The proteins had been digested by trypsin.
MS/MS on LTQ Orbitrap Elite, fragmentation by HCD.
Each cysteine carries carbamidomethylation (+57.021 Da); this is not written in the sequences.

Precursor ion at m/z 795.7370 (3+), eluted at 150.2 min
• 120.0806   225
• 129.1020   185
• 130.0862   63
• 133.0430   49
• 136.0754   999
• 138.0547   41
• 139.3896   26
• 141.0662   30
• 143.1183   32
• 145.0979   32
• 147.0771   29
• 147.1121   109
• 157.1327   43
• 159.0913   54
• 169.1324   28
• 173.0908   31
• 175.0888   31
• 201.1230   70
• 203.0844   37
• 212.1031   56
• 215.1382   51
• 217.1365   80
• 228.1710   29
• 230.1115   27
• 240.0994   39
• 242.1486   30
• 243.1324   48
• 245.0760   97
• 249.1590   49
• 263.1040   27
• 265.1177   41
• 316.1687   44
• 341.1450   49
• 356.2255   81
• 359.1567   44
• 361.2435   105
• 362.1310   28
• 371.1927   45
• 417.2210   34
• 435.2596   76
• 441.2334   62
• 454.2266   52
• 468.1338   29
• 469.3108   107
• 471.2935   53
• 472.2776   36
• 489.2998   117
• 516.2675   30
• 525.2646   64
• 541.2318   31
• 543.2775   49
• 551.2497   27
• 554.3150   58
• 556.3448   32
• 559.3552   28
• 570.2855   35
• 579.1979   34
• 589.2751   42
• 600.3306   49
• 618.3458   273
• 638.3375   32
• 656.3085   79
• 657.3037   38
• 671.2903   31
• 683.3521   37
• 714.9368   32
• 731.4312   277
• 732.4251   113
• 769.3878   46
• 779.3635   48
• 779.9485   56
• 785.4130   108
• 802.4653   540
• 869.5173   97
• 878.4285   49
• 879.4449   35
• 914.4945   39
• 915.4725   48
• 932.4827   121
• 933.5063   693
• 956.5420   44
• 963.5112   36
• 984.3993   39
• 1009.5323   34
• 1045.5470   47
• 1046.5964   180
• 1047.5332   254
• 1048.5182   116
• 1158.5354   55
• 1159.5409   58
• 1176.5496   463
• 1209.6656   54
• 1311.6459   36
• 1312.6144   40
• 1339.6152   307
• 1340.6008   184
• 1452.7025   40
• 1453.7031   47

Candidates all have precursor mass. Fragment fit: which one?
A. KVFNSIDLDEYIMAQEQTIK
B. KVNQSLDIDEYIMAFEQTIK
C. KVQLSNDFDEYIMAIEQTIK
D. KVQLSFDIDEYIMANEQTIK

Selected: C, KVQLSNDFDEYIMAIEQTIK. Tally of matched b and y ions: 5 for A, 6 for B, 19 for C and 9 for D.

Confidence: 0.99
Ions assigned: imm F at 120.0806; y(1)-H2O at 129.1020; y(1)-NH3 at 130.0862; imm Y at 136.0754; y(1) at 147.1121; internal MA-CO at 175.0888; internal LS at 201.1230; internal MA at 203.0844; internal QT-H2O at 212.1031; internal TI at 215.1382; b(2) at 228.1710; internal QT at 230.1115; internal QL at 242.1486; internal IE at 243.1324; internal DE at 245.0760; internal DF at 263.1040; internal IMA at 316.1687; internal EQT-H2O at 341.1450; b(3) at 356.2255; internal EQT at 359.1567; y(3) at 361.2435; internal IEQ at 371.1927; b(4) at 469.3108; y(4)-H2O at 471.2935; y(4)-NH3 at 472.2776; y(4) at 489.2998; b(5) at 556.3448; y(5)-H2O at 600.3306; y(5) at 618.3458; y(6) at 731.4312; b(7) at 785.4130; y(7) at 802.4653; b(8) at 932.4827; y(8) at 933.5063; y(9) at 1046.5964; b(10)-H2O at 1158.5354; b(10)-NH3 at 1159.5409; b(10) at 1176.5496; y(10) at 1209.6656; b(11) at 1339.6152; b(12) at 1452.7025; y(12) at 1453.7031